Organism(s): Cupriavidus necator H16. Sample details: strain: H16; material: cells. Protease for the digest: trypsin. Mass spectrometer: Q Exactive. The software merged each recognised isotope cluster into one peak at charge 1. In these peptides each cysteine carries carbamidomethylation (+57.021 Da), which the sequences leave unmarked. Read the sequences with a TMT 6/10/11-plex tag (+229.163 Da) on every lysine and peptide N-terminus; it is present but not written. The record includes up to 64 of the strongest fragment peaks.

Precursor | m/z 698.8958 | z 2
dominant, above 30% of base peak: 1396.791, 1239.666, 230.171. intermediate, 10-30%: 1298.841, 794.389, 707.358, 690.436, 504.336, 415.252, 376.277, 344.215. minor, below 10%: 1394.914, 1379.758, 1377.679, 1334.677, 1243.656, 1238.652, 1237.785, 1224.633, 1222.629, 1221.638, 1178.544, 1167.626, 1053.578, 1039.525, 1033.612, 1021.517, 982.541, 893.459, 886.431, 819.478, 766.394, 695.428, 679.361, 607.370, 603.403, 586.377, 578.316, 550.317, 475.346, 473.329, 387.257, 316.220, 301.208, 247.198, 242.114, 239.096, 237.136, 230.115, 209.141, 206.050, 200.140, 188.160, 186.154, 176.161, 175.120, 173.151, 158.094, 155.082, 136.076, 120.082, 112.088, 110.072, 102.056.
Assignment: NAYESVQK (99%)
Modifications: only the fixed ones
Chemical formula: C56[13C]8H103N13[15N]2O19
Monoisotopic mass: 1395.7764 Da
Error: +0.5 ppm
Explained intensity: 63%
Cleavages seen: 7 of 7
Protein's organism: Cupriavidus necator
Order taken from the database: none
Annotated peaks:
ion	m/z
y1	376.28
y2	504.34
y3	603.40
y4	690.44
y5	819.48
y6	982.54
y7	1053.58
b1	344.22
b2	415.25
b3	578.32
b4	707.36
b5	794.39
b6	893.46
b7	1021.52
y3-17	586.38
a1	316.22
a2	387.26
a3	550.32
a4	679.36
a5	766.39
prec	1396.79
Imm-E	102.06
Imm-Y	136.08
tag ion	230.17